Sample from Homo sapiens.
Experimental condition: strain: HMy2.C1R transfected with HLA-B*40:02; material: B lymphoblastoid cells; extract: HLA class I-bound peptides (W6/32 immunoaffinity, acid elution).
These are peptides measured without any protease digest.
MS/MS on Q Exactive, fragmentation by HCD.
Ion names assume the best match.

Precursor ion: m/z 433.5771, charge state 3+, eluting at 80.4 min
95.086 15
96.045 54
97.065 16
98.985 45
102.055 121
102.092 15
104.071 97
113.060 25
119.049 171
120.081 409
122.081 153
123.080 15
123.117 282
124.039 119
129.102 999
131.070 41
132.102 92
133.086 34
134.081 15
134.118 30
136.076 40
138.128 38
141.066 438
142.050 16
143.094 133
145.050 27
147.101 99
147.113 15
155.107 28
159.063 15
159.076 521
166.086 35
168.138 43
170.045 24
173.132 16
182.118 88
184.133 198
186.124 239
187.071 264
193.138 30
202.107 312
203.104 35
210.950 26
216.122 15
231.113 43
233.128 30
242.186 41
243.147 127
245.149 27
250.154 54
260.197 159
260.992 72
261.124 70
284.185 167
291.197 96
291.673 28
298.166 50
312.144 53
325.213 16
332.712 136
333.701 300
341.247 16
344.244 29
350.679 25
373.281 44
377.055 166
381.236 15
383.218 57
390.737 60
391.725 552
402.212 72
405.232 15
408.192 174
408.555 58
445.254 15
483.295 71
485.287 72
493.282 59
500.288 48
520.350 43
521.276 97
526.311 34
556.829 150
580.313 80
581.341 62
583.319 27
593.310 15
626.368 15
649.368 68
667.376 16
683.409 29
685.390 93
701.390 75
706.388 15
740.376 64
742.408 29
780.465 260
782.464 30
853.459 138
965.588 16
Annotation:
y1: 132.102
y2: 260.197
y3: 373.281
y4: 520.350
y5: 683.409
y6: 780.465
y6^2: 390.737
y8: 965.588
y8^2: 483.295
y9^2: 556.829
b2: 187.071
y2-H2O: 242.186
y5-NH3^2: 333.701
a2: 159.076
internal PYF: 408.192
internal PYFI: 521.276
internal PYFIK: 649.368
immonium E: 102.055
immonium F: 120.081
immonium Y: 136.076
Candidate peptides:
1. GEFGKPYFIKL (prob. 99%)
Modified residues: none | Elemental formula: C65H95N13O15 | Precursor mass error: +1.9 ppm | Intensity explained: 30% | Protein match: Uracil-DNA glycosylase (UNG, P13051) | Order not shown by the fragments: G1-E2, G4-K5